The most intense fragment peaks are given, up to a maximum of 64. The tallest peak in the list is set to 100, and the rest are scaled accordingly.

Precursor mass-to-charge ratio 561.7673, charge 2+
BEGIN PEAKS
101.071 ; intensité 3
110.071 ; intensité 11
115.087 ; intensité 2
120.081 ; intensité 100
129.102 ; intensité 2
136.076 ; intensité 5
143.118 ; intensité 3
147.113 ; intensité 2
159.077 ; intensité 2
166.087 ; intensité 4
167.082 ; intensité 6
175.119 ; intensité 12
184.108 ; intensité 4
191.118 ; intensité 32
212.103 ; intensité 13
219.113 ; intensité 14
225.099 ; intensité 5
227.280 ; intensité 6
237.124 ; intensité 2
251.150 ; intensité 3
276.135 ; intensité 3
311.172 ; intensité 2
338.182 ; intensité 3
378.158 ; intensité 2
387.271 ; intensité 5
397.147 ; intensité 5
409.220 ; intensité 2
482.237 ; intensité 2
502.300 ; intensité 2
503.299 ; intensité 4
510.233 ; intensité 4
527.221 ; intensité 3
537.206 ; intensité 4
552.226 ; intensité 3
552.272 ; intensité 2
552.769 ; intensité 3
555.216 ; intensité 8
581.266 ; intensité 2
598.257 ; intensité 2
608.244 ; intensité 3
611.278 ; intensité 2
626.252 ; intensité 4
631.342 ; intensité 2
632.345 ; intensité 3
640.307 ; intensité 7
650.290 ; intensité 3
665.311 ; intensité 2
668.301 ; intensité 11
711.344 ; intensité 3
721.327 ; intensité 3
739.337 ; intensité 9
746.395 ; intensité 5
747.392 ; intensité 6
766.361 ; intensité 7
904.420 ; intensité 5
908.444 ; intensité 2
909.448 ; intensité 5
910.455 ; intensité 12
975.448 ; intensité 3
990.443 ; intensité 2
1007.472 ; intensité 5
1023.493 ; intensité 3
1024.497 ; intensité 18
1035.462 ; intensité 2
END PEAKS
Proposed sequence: FAGTGDSHIAF
Probability: 45%
Alternatives: other 55%
Observed mass: 1121.520 Da
Assignments: {"imm H": 110.07, "imm F": 120.08, "int(GT)": 159.08, "y1": 166.09, "a2": 191.12, "b2": 219.11, "int(SH)": 225.10, "y2": 237.12, "int(HI)": 251.15, "b3": 276.14, "int(SHI)": 338.18, "b8-H2O++": 378.16, "int(GDSH)": 397.15, "int(SHIA)": 409.22, "y9": 904.42, "y10": 975.45}

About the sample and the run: The proteins underwent trypsin digestion. The fragmentation method was HCD.